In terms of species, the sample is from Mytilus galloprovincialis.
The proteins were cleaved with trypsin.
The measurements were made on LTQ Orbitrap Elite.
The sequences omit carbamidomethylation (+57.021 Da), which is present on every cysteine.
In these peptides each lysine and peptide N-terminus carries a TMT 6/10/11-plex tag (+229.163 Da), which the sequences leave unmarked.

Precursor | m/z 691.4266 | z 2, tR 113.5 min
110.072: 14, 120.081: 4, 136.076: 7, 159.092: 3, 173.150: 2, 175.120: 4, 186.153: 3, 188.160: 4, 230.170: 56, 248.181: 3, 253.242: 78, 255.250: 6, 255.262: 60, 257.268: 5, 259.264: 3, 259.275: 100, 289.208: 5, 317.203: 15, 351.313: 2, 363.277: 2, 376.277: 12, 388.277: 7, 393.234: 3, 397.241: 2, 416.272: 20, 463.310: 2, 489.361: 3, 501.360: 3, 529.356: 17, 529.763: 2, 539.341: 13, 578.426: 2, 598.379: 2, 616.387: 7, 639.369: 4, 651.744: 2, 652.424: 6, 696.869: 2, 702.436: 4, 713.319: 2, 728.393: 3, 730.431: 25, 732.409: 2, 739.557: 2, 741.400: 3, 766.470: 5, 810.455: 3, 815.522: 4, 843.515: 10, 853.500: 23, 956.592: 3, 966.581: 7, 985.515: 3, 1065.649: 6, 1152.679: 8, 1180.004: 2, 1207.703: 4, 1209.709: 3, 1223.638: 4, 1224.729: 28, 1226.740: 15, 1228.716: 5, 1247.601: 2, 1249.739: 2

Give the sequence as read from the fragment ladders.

From precursor m/z 691.4266 and charge 2+, the neutral mass comes to 1380.839 Da.

y series | from C-terminus | start H2O + H+ (19.018):
y1 376.277: +357.259 = K(+229.16)
y2 539.341: +163.064 = Y
y3 652.424: +113.083 = L/I
y4 766.470: +114.046 = N
y5 853.500: +87.030 = S
y6 966.581: +113.081 = L/I
y7 1065.649: +99.068 = V
From: last y ion; to: whole peptide (MH+); difference: 316.20 = S with the terminal +229.16

b ions read from the N-terminal end; the starting point is a proton (1.007):
b1 317.203: +316.196 = S with the terminal +229.16
b2 416.272: +99.069 = V
b3 529.356: +113.084 = L/I
b4 616.387: +87.031 = S
b5 730.431: +114.044 = N
b6 843.515: +113.084 = L/I
MH+ - H2O - last b ion: 520.32 = a gap that may be K(+229.16) + Y (this step gives no order)

We match the spectrum to SVISNIYK, calculated mass 1380.838 Da. Caveat: nothing in these steps tells L from I.

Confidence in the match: high, 99%
Matched peaks:
* 136.08 = Y immonium
* 230.17 = intact tag
* 289.21 = a1
* 317.20 = b1
* 376.28 = y1
* 388.28 = a2
* 416.27 = b2
* 501.36 = a3
* 529.36 = b3
* 539.34 = y2
* 598.38 = b4-H2O
* 616.39 = b4
* 652.42 = y3
* 702.44 = a5
* 730.43 = b5
* 766.47 = y4
* 815.52 = a6
* 843.52 = b6
* 853.50 = y5
* 966.58 = y6
* 1065.65 = y7